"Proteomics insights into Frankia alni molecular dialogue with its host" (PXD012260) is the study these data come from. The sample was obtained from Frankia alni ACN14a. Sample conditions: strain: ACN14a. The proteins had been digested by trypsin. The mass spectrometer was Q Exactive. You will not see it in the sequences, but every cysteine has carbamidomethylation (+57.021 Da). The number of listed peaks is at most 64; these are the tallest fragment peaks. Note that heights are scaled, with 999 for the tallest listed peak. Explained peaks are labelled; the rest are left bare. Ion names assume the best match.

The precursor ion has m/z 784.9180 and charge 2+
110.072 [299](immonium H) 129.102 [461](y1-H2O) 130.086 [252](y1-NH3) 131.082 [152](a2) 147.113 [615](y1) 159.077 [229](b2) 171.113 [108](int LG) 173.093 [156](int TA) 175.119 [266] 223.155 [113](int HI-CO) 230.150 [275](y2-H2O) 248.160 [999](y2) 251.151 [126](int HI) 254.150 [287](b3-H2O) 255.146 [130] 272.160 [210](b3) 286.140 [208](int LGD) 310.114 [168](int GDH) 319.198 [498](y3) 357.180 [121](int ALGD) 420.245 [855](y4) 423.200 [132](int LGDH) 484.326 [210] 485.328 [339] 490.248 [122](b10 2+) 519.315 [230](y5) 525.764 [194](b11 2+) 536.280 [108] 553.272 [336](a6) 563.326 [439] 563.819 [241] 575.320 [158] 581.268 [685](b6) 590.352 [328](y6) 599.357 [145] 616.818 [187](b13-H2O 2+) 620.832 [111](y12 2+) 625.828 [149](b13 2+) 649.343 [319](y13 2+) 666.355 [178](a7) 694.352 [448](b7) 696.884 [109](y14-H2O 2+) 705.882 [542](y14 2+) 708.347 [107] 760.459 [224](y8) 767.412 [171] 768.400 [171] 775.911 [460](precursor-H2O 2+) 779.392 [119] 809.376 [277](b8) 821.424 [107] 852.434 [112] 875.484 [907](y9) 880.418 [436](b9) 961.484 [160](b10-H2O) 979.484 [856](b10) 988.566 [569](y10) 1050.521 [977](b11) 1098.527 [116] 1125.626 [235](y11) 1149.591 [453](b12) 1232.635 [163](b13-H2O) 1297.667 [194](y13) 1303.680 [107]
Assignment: SALGDHIDAVAVTATK
Confidence in the match: almost certain, 99%
Not ruled out: -
Backbone bonds with an ion: 14 of 15 | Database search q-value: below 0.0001 | Source protein: Beta-ketoacyl-ACP synthase II (fab, Q0RE11) | Order taken from the database: S1-A2